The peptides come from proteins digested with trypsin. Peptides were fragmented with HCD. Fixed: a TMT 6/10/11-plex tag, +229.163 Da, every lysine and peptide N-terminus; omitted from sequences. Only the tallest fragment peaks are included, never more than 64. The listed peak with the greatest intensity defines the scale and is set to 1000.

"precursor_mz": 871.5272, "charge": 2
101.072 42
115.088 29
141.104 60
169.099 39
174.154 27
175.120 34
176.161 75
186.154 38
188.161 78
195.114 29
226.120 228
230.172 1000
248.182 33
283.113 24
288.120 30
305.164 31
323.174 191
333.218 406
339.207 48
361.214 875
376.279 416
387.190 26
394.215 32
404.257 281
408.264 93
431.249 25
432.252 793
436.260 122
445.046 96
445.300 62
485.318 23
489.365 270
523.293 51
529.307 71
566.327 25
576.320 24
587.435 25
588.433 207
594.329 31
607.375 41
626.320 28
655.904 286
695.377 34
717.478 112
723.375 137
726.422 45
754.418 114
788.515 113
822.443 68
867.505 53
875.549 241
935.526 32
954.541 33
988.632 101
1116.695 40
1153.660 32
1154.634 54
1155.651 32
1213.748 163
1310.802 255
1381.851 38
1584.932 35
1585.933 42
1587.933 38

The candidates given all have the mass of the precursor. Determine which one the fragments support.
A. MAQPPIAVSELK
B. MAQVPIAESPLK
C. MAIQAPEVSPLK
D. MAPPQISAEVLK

Answer: D (MAPPQISAEVLK). How many b and y ions match? 11 for A, 7 for B, 7 for C and 19 for D.

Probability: 0.99
Peak identities: 376.279 -> y1, 489.365 -> y2, 588.433 -> y3, 717.478 -> y4, 788.515 -> y5, 875.549 -> y6, 988.632 -> y7, 1116.695 -> y8, 1213.748 -> y9, 607.375 -> y9(2+), 1310.802 -> y10, 655.904 -> y10(2+), 1381.851 -> y11, 361.214 -> b1, 432.252 -> b2, 529.307 -> b3, 754.418 -> b5, 867.505 -> b6, 954.541 -> b7, 333.218 -> a1, 404.257 -> a2, 726.422 -> a5, 141.104 -> AP-CO internal, 169.099 -> AP internal, 195.114 -> PP internal, 226.120 -> PQ internal, 288.120 -> SAE internal, 323.174 -> PPQ internal, 339.207 -> PQI internal, 387.190 -> SAEV internal, 394.215 -> APPQ internal, 436.260 -> PPQI internal, 523.293 -> PPQIS internal, 594.329 -> PPQISA internal, 626.320 -> PQISAE internal, 101.072 -> imm Q, 230.172 -> intact tag